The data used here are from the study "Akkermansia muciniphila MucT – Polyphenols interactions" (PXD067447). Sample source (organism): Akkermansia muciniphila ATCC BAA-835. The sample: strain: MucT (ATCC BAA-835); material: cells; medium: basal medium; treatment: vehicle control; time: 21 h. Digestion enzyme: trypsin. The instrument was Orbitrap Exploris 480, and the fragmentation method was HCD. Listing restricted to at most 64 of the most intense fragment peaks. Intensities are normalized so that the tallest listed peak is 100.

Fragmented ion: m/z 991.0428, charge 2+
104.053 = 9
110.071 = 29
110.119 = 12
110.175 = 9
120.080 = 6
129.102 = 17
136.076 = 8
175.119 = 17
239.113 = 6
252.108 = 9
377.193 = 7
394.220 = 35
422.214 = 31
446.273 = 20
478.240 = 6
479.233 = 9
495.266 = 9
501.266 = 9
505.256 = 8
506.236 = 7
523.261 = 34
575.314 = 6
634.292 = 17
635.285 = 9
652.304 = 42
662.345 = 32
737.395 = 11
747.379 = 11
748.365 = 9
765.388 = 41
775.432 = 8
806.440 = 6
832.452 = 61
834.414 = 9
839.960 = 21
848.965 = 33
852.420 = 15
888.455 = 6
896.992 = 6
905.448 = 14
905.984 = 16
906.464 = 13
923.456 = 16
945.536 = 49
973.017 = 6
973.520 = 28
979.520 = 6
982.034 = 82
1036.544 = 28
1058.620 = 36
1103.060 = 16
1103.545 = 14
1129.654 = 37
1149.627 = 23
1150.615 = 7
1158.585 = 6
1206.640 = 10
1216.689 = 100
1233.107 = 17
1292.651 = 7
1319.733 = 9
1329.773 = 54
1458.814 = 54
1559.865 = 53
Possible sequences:
- GLNHTEISALLGISEGTLR | 99%
Mods: none | Calculated mass: 1980.0640 Da | Bonds covered: 15 of 18 | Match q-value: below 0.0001 | Taxon: Akkermansia muciniphila | Observed mass: 1980.071 Da
What each peak is: 110.071 H immonium; 175.119 y1; 239.113 internal-HT; 252.108 internal-NH; 394.220 a4; 422.214 b4; 446.273 y4; 495.266 a5; 505.256 b5-H2O; 506.236 b5-NH3; 523.261 b5; 575.314 y5; 634.292 b6-H2O; 652.304 b6; 662.345 y6; 737.395 a7; 747.379 b7-H2O; 748.365 b7-NH3; 765.388 b7; 775.432 y7; 832.452 y8; 834.414 b8-H2O; 839.960 y16-H2O^2+; 848.965 y16^2+; 852.420 b8; 905.448 b9-H2O; 905.984 y17^2+; 923.456 b9; 945.536 y9; 982.034 parent-H2O^2+; 1036.544 b10; 1058.620 y10; 1129.654 y11; 1149.627 b11; 1206.640 b12; 1216.689 y12; 1319.733 b13; 1329.773 y13; 1458.814 y14; 1559.865 y15